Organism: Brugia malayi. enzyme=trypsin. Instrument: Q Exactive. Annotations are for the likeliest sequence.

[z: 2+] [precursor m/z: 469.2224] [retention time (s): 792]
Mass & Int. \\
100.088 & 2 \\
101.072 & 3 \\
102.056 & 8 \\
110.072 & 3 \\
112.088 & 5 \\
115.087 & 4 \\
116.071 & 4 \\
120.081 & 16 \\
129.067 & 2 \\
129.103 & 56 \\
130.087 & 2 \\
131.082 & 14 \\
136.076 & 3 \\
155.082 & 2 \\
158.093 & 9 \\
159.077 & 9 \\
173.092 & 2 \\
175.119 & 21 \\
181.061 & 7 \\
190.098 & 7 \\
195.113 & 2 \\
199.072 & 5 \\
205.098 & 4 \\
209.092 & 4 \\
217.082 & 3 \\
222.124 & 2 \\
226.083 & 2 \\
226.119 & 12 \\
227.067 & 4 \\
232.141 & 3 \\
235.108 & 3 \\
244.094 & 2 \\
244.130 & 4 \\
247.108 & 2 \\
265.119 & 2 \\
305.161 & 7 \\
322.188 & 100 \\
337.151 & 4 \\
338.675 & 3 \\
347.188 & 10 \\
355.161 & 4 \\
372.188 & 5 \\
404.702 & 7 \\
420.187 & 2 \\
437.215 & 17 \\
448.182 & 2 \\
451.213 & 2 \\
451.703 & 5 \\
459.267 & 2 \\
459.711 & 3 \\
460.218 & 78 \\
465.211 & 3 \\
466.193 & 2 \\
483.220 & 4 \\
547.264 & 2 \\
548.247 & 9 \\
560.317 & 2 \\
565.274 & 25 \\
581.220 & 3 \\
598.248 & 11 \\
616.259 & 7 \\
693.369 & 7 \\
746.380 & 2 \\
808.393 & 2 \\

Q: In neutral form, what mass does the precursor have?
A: By the relation M = (m/z − 1.00728) × 2, M is 936.430 Da.

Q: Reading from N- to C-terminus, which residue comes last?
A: Arginine, i.e. R.

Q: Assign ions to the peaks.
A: y1 at 175.12, y2 at 322.19, y3 at 437.22, y4 at 565.27, y5 at 693.37, y5^2+ at 347.19, y6 at 808.39, y6^2+ at 404.70, b5 at 616.26, y1-NH3 at 158.09, y2-NH3 at 305.16, y3-NH3 at 420.19, y4-H2O at 547.26, y4-NH3 at 548.25, y5-NH3^2+ at 338.68, b2-H2O at 227.07, b3-H2O at 355.16, b4-H2O at 483.22, b5-H2O at 598.25, a1 at 102.06, a2 at 217.08, precursor-H2O^2+ at 460.22, int(QD) at 244.09, int(DK) at 244.13, int(DKQ) at 372.19, immonium Q at 101.07, immonium R-NH3 at 112.09, immonium F at 120.08

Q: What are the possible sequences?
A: EDKQDFR [99%]

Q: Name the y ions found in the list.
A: y1, y2, y3, y4, y5 and y6.

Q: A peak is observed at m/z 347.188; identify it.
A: m/z 347.188 is y5^2+: the last 5 residues (KQDFR), charge 2+.